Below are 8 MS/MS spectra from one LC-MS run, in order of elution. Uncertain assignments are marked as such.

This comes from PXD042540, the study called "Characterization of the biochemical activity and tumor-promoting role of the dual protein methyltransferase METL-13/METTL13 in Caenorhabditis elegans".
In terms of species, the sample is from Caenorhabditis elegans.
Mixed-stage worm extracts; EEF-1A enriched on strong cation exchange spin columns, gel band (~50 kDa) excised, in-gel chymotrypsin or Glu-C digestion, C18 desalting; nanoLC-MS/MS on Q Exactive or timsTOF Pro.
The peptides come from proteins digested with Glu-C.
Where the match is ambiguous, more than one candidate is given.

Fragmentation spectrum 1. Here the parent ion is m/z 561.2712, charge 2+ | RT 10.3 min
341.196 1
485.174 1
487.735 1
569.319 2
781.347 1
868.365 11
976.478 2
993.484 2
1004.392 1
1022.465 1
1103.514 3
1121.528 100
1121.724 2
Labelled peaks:
* 868.365 = y7
* 569.319 = b5
Sequence: [Delta:H(2)C(2)]-VKSVEMHHE
Certainty: 0.35
Competing matches: something unlisted, probability 0.65

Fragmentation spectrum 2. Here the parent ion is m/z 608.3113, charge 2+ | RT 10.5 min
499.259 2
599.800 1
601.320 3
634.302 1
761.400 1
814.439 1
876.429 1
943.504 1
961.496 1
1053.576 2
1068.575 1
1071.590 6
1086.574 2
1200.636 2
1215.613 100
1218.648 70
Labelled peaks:
* 634.302 = y6
* 961.496 = y9 +AQK
* 1068.575 = b10
* 599.800 = parent-NH3++
Sequence: [Delta:H(2)C(2)]-DIAQKSKAEAE
Certainty: 0.35
Competing matches: something unlisted, probability 0.65

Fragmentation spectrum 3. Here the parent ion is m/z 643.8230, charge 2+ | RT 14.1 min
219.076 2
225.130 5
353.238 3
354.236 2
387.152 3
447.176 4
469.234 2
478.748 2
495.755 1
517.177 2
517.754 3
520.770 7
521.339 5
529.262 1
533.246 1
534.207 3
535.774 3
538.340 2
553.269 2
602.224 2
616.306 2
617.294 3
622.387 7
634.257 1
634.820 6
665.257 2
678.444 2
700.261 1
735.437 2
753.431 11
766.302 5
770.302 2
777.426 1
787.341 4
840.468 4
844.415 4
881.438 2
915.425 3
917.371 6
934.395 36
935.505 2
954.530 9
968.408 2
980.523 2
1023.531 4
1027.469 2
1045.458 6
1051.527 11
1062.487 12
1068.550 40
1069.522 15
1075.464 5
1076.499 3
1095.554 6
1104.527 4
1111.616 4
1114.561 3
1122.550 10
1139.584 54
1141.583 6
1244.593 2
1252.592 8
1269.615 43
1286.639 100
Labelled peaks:
* 447.176 = y4
* 534.207 = y5 +S
* 665.257 = y6 +M
* 766.302 = y7 +T
* 934.395 = y9 +PA
* 1062.487 = y10 +K
* 521.339 = b5
* 622.387 = b6 +T
* 753.431 = b7 +M
* 840.468 = b8 +S
* 1068.550 = b10 +NN
* 1139.584 = b11 +A
* 917.371 = y9-NH3
* 1045.458 = y10-NH3
* 1051.527 = b10-NH3
* 1122.550 = b11-NH3
* 634.820 = parent-H2O++
* 1286.639 = parent
Sequence: [Delta:H(2)C(2)]-VVKPATMSNNAE
Certainty: 0.80
Competing matches: something unlisted, probability 0.20

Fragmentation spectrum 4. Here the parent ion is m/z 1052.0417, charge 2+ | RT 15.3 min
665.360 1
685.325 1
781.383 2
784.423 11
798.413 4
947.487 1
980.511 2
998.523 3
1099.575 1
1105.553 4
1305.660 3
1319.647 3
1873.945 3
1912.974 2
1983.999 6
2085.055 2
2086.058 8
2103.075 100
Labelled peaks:
* 784.423 = y8
* 947.487 = y9 +Y
* 1105.553 = y11 +TG
* 1305.660 = y13 +TV
* 1873.945 = y18
* 685.325 = b6
* 798.413 = b7 +I
* 998.523 = b9 +TV
* 1099.575 = b10 +T
* 1319.647 = b12 +GY
* 1912.974 = b18
* 1983.999 = b19 +A
* 781.383 = b7-NH3
* 980.511 = b9-H2O
* 2103.075 = parent
Sequence: TQVNQNITVTGYPGDKPVAT
Certainty: 0.90
Competing matches: none close

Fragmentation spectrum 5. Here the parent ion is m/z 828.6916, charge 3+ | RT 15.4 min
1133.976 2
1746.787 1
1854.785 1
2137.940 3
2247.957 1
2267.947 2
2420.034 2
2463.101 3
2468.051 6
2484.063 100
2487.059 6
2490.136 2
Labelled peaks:
* 1746.787 = y17
* 2137.940 = y20 +YDL
* 2247.957 = y21-H2O
* 2484.063 = parent
Sequence: AM[Oxidation]QYDLSTTGGNSGSPVFNEKNE + a sodium ion in place of a proton (+21.982 Da) (site open)
Certainty: 0.40
Competing matches: something unlisted, probability 0.60

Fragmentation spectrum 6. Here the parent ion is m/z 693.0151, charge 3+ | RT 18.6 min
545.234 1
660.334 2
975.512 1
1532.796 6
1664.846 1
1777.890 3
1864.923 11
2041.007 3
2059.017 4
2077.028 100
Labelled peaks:
* 1532.796 = y12
* 1777.890 = y14 +NM
* 1864.923 = y15 +S
* 545.234 = b5
* 2077.028 = parent
Sequence: [Delta:H(2)C(2)]-VSSNMPWFKGWAVERKE
Certainty: 0.35
Competing matches: something unlisted, probability 0.65

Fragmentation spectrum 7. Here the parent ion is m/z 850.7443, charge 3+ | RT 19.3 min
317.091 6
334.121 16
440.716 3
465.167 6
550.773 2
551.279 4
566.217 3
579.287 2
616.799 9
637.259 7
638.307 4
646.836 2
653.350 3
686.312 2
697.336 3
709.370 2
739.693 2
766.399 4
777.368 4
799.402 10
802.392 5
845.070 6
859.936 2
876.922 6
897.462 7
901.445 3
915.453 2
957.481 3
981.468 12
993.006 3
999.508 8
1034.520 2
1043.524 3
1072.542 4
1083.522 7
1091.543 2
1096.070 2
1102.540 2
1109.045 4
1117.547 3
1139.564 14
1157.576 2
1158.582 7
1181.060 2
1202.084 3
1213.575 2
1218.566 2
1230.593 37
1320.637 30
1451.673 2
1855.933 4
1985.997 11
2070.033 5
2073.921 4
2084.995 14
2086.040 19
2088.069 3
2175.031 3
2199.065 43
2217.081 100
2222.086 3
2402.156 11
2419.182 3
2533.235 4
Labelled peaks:
* 566.217 = y4
* 637.259 = y5 +A
* 1230.593 = y11
* 697.336 = y12++ +Y
* 686.312 = b6
* 799.402 = b7 +I
* 999.508 = b9 +TV
* 1157.576 = b11 +TG
* 1320.637 = b12 +Y
* 957.481 = b18++
* 993.006 = b19++ +A
* 2086.040 = b20 +T
* 1043.524 = b20++
* 2217.081 = b21 +M
* 1109.045 = b21++
* 1202.084 = b22++ +W
* 981.468 = y18-H2O++
* 1083.522 = b10-NH3
* 1139.564 = b11-H2O
* 1034.520 = b20-H2O++
* 2199.065 = b21-H2O
* 845.070 = parent-NH3+++
Sequence: TQVNQN[Deamidated]ITVTGYPGDKPVATMWE
Certainty: 0.35
Competing matches: TQVN[Deamidated]QNITVTGYPGDKPVATMWE, probability 0.35; TQ[Deamidated]VNQNITVTGYPGDKPVATMWE, probability 0.15; TQVNQ[Deamidated]NITVTGYPGDKPVATMWE, probability 0.10
The doubt is over which residue is modified.

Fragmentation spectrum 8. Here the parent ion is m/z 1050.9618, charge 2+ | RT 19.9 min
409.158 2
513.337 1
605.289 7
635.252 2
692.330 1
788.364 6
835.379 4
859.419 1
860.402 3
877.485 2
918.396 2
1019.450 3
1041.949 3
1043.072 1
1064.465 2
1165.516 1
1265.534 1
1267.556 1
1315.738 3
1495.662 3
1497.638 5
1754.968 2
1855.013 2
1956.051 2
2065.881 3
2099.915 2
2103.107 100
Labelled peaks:
* 605.289 = y5
* 692.330 = y6 +S
* 1064.465 = y11
* 1165.516 = y12 +T
* 635.252 = b5
* 835.379 = b7 +LS
* 1265.534 = b12
* 918.396 = b8-H2O
* 1019.450 = b9-H2O
* 1041.949 = parent-H2O++
Sequence: [Delta:H(2)C(2)]-AMQYDLSTTGGNSGSPVFNE
Certainty: 0.35
Competing matches: something unlisted, probability 0.65